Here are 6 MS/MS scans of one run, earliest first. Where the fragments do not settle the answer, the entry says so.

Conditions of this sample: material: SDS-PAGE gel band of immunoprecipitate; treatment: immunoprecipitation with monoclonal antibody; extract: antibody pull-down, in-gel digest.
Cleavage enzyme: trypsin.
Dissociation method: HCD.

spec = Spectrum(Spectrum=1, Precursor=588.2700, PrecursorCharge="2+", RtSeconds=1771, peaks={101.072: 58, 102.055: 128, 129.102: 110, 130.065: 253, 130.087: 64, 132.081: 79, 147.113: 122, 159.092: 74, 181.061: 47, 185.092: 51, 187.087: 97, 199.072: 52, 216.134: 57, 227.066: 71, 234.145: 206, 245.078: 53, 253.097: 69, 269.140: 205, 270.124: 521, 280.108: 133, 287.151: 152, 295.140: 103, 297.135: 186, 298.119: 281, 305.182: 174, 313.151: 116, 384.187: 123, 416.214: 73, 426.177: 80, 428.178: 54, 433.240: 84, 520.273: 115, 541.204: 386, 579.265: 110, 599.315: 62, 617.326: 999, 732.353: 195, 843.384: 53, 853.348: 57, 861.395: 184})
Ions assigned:
147.113: y1+ +K
234.145: y2+ +S
305.182: y3+ +A
433.240: y4+ +Q
520.273: y5+ +S
617.326: y6+ +P
732.353: y7+ +D
861.395: y8+ +E
129.102: y1-H2O+
130.087: y1-NH3+
216.134: y2-H2O+
416.214: y4-NH3+
599.315: y6-H2O+
843.384: y8-H2O+
297.135: b2-H2O+
298.119: b2-NH3+
426.177: b3-H2O+
541.204: b4-H2O+
853.348: b7-H2O+
101.072: a1+
287.151: a2+
579.265: parent-H2O++
185.092: PS internal
227.066: ED-H2O internal
245.078: ED internal
295.140: PSQ-H2O internal
313.151: PSQ internal
384.187: PSQA internal
428.178: DPSQ internal
102.055: immonium E
159.092: immonium W
Hits:
#1 QWEDPSQASK 99%
Backbone bonds with an ion: 8 of 9
Source protein: T-cell surface glycoprotein CD5 (CD5, P06127)
Species: Homo sapiens
Order not fixed by the main ion series: Q1-W2

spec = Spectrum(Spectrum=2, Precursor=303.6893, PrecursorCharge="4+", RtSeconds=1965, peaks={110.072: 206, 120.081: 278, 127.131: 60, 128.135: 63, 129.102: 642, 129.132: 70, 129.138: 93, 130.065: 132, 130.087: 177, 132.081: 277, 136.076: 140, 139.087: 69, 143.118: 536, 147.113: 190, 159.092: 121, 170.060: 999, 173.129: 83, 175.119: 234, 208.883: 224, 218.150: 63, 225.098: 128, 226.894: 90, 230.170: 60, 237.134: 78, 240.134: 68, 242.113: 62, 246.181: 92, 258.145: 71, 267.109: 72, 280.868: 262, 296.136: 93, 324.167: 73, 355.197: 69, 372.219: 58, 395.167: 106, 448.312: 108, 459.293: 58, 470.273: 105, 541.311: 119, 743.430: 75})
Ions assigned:
147.113: y1+ +K
743.430: y6+
372.219: y6++
129.102: y1-H2O+
130.087: y1-NH3+
258.145: y2-H2O+
143.118: a2+
Hits:
#1 GLGLKPEKLEK 60%

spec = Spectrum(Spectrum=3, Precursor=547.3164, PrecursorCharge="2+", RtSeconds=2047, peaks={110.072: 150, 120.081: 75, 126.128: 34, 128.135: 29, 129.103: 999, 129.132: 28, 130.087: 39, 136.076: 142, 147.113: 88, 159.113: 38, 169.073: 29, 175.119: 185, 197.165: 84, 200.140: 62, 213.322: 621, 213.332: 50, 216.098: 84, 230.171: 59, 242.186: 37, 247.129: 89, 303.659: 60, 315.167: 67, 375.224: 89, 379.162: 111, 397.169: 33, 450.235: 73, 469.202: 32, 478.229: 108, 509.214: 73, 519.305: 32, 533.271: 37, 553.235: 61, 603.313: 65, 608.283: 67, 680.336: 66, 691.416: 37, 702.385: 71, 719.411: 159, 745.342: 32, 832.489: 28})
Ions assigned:
247.129: y2+ +ID
375.224: y3+ +K
242.186: b2+ +KI
719.411: b6+
603.313: b5-NH3+
702.385: b6-NH3+
691.416: a6+
136.076: immonium Y
Hits:
#1 KIYTNVKID 90%
Backbone bonds with an ion: 3 of 8
Order not fixed by the main ion series: K1-I2, Y3-V6, I8-D9

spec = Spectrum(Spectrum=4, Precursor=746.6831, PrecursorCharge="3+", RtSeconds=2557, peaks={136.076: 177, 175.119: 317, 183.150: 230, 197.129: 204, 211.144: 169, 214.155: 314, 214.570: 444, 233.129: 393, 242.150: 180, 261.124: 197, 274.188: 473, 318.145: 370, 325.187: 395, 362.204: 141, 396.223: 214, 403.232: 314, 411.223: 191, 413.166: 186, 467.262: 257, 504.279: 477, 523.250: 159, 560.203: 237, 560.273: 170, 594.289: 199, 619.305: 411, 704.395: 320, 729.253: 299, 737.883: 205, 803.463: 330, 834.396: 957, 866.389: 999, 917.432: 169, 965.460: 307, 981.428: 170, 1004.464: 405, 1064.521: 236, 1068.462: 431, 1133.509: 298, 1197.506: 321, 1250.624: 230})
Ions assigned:
175.119: y1+ +R
274.188: y2+ +V
403.232: y3+ +E
504.279: y4+ +T
619.305: y5+ +D
834.396: y7+ +SQ
981.428: y8+ +M(ox)
1068.462: y9+ +S
1197.506: y10+ +E
917.432: y8-CH4SO+
1004.464: y9-CH4SO+
1133.509: y10-CH4SO+
523.250: b6-NH3+
594.289: b7-NH3+
318.145: PYG internal
325.187: PLN internal
396.223: PLNA internal
467.262: PLNAA internal
560.273: PYGIE internal
136.076: immonium Y
Hits:
#1 GSPLNAAPYGIESM(ox)SQDTEVR 90%
Backbone bonds with an ion: 9 of 20
Source protein: Tyrosine-protein phosphatase non-receptor type 1 (PTPN1, P18031)
Species: Homo sapiens
Order not fixed by the main ion series: G1-I11, S15-Q16

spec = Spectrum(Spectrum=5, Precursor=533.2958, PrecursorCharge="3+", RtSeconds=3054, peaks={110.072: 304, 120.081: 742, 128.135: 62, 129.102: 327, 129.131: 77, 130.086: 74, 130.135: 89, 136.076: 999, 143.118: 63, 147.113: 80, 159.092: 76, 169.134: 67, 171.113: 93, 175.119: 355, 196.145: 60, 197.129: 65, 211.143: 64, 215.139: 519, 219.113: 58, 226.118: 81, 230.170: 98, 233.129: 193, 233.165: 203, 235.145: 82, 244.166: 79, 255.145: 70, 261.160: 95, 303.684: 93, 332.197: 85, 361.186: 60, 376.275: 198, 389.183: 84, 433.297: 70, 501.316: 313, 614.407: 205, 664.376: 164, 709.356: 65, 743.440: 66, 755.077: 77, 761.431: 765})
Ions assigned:
175.119: y1+ +R
501.316: y4+ +QVV
664.376: y5+ +Y
761.431: y6+ +P
261.160: b2+ +IF
332.197: b3+ +A
233.165: a2+
143.118: AV-CO internal
171.113: AV internal
219.113: FA internal
389.183: PYQ internal
120.081: immonium F
136.076: immonium Y
Hits:
#1 IFAVAATYPYQVVR 90%
Backbone bonds with an ion: 6 of 13
Source protein: Solute carrier family 25 member 32 (SLC25A32, Q9H2D1)
Species: Homo sapiens
Order not fixed by the main ion series: I1-F2, V4-Y8, Q11-V13

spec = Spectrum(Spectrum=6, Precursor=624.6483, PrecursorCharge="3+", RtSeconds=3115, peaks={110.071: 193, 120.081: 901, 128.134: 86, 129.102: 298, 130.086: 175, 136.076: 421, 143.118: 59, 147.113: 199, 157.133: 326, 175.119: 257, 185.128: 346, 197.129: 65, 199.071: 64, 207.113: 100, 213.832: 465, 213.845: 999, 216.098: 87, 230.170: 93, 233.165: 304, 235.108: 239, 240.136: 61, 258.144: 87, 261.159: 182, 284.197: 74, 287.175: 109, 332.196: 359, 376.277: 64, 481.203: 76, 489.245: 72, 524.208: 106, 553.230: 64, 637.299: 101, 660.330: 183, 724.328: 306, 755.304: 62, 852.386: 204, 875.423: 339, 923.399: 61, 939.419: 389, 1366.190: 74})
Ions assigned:
147.113: y1+ +K
637.299: y5+
724.328: y6+ +S
852.386: y7+ +Q
939.419: y8+ +S
185.128: b2+ +IA
332.196: b3+ +F
129.102: y1-H2O+
130.086: y1-NH3+
258.144: y2-NH3+
660.330: y6-CH4SO+
875.423: y8-CH4SO+
157.133: a2+
489.245: IFNN internal
120.081: immonium F
Hits:
#1 IAFIFNNLSQSNM(ox)TQK 90%
Backbone bonds with an ion: 7 of 15
Source protein: CCR4-NOT transcription complex subunit 1 (CNOT1, A5YKK6)
Species: Homo sapiens
Order not fixed by the main ion series: I1-A2, I4-L8, N12-Q15